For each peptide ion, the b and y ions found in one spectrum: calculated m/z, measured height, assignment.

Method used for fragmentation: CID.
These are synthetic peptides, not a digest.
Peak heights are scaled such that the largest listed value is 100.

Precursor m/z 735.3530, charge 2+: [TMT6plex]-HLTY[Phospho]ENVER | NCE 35
304.162=17(y2) 323.661=2(y5++) 367.229=75(b1) 403.230=6(y3) 445.176=7(y6++)
477.220=5(b5++) 480.313=46(b2) 495.700=6(y7++) 517.273=54(y4) 534.242=56(b6++)
552.242=4(y8++) 581.361=25(b3) 583.776=19(b7++) 646.315=25(y5) 648.297=37(b8++)
824.391=11(b4) 889.345=18(y6) 953.433=49(b5) 990.393=83(y7) 1067.476=30(b6)
1103.477=100(y8) 1166.544=51(b7) 1295.587=93(b8)

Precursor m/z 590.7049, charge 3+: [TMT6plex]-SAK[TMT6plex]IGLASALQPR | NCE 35
175.119=5(y1) 272.172=18(y2) 317.202=9(b1) 373.252=55(b3++) 388.239=9(b2)
400.230=9(y3) 429.794=50(b4++) 458.305=86(b5++) 513.314=18(y4) 514.847=91(b6++)
550.366=73(b7++) 593.882=23(b8++) 629.400=100(b9++) 671.383=50(y6) 685.942=77(b10++)
727.456=23(y12++) 742.421=64(y7) 749.971=82(b11++) 798.498=23(b12++) 855.505=18(y8)
912.526=50(y9) 1025.610=18(y10)

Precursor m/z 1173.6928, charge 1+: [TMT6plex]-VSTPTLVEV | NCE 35
329.239=1(b1) 416.271=7(b2) 517.318=29(b3) 657.382=8(y6) 715.419=19(b5)
758.429=2(y7) 828.503=70(b6) 845.461=2(y8) 927.571=100(b7) 1056.614=80(b8)

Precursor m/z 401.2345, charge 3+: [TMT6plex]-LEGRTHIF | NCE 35
166.086=6(y1) 279.170=5(y2) 337.193=2(y5++) 365.703=23(y6++) 462.267=100(b6++)
472.297=12(b2) 518.809=28(b7++)

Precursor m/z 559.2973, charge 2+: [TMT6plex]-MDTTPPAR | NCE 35
175.119=11(y1) 321.682=2(y6++) 343.209=3(y3) 361.211=10(b1) 379.196=6(y7++)
440.262=28(y4) 476.238=100(b2) 541.309=39(y5) 577.285=13(b3) 642.357=90(y6)
678.333=63(b4) 757.384=21(y7) 775.386=3(b5) 872.439=2(b6) 943.476=21(b7)

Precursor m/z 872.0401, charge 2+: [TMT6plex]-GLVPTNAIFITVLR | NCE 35
287.192=12(b1) 288.203=2(y2) 387.271=3(y3) 400.276=36(b2) 488.319=1(y4)
499.344=45(b3) 601.403=3(y5) 622.872=1(y11++) 697.445=2(b5) 728.948=1(y13++)
748.472=6(y6) 811.488=4(b6) 861.556=3(y7) 882.525=8(b7) 932.593=3(y8)
995.609=10(b8) 1046.636=3(y9) 1142.677=4(b9) 1147.683=2(y10) 1244.736=100(y11)
1255.761=4(b10) 1343.805=16(y12) 1356.809=4(b11) 1455.877=1(b12) 1456.889=2(y13)
1568.961=2(b13)

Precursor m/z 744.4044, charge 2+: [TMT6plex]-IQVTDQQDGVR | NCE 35
331.209=55(y3) 343.254=13(b1) 446.236=3(y4) 471.313=19(b2) 570.381=15(b3)
574.294=2(y5) 671.429=15(b4) 702.353=72(y6) 786.456=100(b5) 817.380=6(y7)
914.514=8(b6) 918.428=16(y8) 1017.496=12(y9) 1042.573=7(b7) 1145.555=19(y10)
1157.600=76(b8) 1214.621=4(b9) 1313.690=6(b10)

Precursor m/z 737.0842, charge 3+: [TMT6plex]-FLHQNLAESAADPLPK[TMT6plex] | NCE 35
342.236=3(y4++) 376.276=3(y1) 435.268=4(y6++) 473.328=39(y2) 490.323=1(b2)
491.787=7(b6++) 527.306=5(b7++) 578.824=1(y9++) 586.413=4(y3) 591.827=15(b8++)
627.382=4(b3) 635.343=14(b9++) 670.862=12(b10++) 683.465=88(y4) 706.380=46(b11++)
755.440=9(b4) 763.894=100(b12++) 791.936=3(y13++) 798.492=24(y5) 812.420=12(b13++)
860.465=3(y14++) 868.962=19(b14++) 869.529=51(y6) 940.567=3(y7) 982.567=3(b6)
1027.599=5(y8) 1053.604=2(b7) 1156.641=2(y9) 1182.647=1(b8) 1411.753=1(b11)
1526.780=3(b12)